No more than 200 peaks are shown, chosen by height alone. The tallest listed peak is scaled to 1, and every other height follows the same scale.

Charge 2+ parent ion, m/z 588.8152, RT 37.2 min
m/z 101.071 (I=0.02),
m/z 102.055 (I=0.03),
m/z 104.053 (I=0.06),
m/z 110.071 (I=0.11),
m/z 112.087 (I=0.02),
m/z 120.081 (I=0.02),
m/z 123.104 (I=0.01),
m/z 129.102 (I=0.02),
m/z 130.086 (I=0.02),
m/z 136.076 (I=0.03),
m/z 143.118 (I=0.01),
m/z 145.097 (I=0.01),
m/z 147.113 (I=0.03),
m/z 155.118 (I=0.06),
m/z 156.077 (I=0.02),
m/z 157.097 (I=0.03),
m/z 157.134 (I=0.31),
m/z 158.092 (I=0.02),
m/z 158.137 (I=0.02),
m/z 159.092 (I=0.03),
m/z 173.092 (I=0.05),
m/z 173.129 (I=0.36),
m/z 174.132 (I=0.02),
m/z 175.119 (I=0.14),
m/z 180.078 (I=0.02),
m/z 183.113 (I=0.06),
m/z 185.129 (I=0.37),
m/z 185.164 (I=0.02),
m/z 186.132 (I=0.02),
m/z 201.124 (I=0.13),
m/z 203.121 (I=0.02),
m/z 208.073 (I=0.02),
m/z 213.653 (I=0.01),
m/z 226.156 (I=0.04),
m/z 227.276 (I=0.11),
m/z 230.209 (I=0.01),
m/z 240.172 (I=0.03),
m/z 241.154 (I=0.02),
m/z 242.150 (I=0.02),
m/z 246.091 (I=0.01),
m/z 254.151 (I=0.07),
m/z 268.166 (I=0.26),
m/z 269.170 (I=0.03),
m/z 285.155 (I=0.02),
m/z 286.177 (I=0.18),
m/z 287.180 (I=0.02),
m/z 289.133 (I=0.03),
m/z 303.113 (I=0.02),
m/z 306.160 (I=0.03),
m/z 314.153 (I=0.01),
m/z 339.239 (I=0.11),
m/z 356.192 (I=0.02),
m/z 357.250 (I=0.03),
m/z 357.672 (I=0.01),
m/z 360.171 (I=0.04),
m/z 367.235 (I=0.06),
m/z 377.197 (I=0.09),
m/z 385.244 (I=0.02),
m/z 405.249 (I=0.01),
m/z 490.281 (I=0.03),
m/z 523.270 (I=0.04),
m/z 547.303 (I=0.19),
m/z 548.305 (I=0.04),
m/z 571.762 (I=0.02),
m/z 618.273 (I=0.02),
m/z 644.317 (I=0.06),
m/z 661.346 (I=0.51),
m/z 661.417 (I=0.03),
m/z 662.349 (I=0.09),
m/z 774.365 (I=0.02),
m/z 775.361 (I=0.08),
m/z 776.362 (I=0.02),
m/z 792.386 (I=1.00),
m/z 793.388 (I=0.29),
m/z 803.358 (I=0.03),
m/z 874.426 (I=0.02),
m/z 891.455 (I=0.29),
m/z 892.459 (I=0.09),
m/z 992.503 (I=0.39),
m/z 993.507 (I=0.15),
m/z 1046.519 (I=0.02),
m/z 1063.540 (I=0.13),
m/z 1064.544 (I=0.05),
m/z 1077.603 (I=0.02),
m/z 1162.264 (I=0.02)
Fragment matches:
- immonium M, 104.053
- immonium R-NH3, 112.087
- AT-CO internal, 145.097
- a2, 157.134
- y1-NH3, 158.092
- a2 isotope, 158.137
- AT internal, 173.092
- TV-CO internal, 173.129
- TV-CO internal isotope, 174.132
- y1, 175.119
- TV-H2O internal, 183.113
- b2, 185.129
- b2 isotope, 186.132
- TV internal, 201.124
- GLA internal, 242.150
- MN internal, 246.091
- b3-H2O, 268.166
- b3-H2O isotope, 269.170
- NGL internal, 285.155
- b3, 286.177
- b3 isotope, 287.180
- y2-NH3, 289.133
- MNG internal, 303.113
- y2, 306.160
- NGLA internal, 356.192
- a4, 357.250
- y3-NH3, 360.171
- b4-H2O, 367.235
- y3, 377.197
- b4, 385.244
- y4, 490.281
- y10-H2O++, 523.270
- y5, 547.303
- y5 isotope, 548.305
- y6-NH3, 644.317
- y6, 661.346
- y6 isotope, 662.349
- y7-NH3, 775.361
- y7-NH3 isotope, 776.362
- y7, 792.386
- y7 isotope, 793.388
- y8-NH3, 874.426
- y8, 891.455
- y8 isotope, 892.459
- y9, 992.503
- y9 isotope, 993.507
- y10-NH3, 1046.519
- y10, 1063.540
- y10 isotope, 1064.544
First choice: LATVMNGLAMR, firm, 99%
Chemical formula: C49H89N15O14S2; Matched intensity: 84%; Backbone bonds with an ion: 10 of 10; Neutral mass: 1175.616 Da; Residues whose order the peaks leave open: none

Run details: Proteins were subjected to digestion with trypsin. Which fragmentation method? HCD.